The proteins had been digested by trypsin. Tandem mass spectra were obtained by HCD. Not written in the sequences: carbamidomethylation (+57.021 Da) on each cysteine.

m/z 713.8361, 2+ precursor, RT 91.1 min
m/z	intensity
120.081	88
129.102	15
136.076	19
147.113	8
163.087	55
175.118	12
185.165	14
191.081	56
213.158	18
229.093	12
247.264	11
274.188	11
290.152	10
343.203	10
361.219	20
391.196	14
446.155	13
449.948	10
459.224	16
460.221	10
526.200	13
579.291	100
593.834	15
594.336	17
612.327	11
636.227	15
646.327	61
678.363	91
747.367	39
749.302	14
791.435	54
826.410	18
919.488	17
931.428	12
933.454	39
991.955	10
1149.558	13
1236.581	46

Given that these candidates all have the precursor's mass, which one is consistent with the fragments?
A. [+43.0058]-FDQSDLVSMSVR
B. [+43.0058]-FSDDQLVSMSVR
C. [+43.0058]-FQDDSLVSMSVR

The answer is B. How many b and y ions match? 10 for A, 12 for B and 10 for C.

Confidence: very strong, 99%
Peak annotations:
  120.081 Imm-F
  163.087 a1
  175.118 y1
  185.165 LV-CO internal
  191.081 b1
  213.158 LV internal
  274.188 y2
  343.203 y3-H2O
  361.219 y3
  446.155 SDDQ internal
  579.291 y5
  636.227 b5
  678.363 y6
  749.302 b6
  791.435 y7
  919.488 y8
  1149.558 y10
  1236.581 y11